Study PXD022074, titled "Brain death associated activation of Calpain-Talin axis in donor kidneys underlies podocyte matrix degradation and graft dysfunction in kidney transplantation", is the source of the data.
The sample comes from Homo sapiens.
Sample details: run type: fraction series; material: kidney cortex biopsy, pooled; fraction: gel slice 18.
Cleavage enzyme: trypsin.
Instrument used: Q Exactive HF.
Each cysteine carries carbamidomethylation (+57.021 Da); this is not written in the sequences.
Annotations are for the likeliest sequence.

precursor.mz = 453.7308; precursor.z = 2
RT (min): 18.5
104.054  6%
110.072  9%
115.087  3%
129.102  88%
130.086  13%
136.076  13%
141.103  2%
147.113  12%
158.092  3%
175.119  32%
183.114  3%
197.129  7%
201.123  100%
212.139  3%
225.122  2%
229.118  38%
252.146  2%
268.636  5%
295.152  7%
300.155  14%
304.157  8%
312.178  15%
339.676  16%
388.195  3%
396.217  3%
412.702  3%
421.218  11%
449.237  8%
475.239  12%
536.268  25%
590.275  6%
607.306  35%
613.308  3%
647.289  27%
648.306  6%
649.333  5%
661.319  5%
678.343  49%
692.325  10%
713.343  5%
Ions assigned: 175.119 (y1) | 312.178 (y2) | 449.237 (y3) | 536.268 (y4) | 268.636 (y4++) | 607.306 (y5) | 304.157 (y5++) | 678.343 (y6) | 339.676 (y6++) | 396.217 (y7++) | 229.118 (b2) | 300.155 (b3) | 158.092 (y1-NH3) | 295.152 (y2-NH3) | 590.275 (y5-NH3) | 661.319 (y6-NH3) | 201.123 (a2) | 110.072 (Imm-H)
Best candidate: DLAASHHR, near certain, 99%
Formula: C37H59N15O12 | Calculated monoisotopic mass: 905.4468 Da | Precursor mass error: +0.3 ppm | Bonds covered: 7 of 7 | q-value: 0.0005 | Measured neutral mass: 905.447 Da | Order not fixed by the main ion series: none